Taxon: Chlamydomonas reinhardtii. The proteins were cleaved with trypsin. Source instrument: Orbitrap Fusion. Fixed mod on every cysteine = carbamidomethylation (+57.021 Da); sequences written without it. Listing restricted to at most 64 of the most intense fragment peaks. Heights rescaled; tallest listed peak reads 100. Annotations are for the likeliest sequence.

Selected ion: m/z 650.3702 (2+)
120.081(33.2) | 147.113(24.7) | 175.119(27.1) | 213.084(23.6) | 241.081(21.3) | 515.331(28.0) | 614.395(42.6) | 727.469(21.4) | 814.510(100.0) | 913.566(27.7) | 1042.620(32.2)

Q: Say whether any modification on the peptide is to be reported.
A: No reportable modification.

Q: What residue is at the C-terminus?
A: R, arginine.

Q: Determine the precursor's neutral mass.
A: The expression (m/z − 1.00728) × 2 evaluates to 1298.726 Da.

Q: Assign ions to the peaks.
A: y1+ = 175.119, b2-NH3+ = 241.081, y5+ = 515.331, y6+ = 614.395, y7+ = 727.469, y8+ = 814.510, y9+ = 913.566, y10+ = 1042.620

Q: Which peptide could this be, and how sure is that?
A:
  QEEVSLVVVAAR [good, 90%]

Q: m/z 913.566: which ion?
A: Ion: y9+. m/z: 913.566. Corresponds to the last 9 residues (VSLVVVAAR), charge 1+.

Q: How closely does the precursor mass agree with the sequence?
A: The error is +4.9 ppm relative to the theoretical m/z of 650.3670.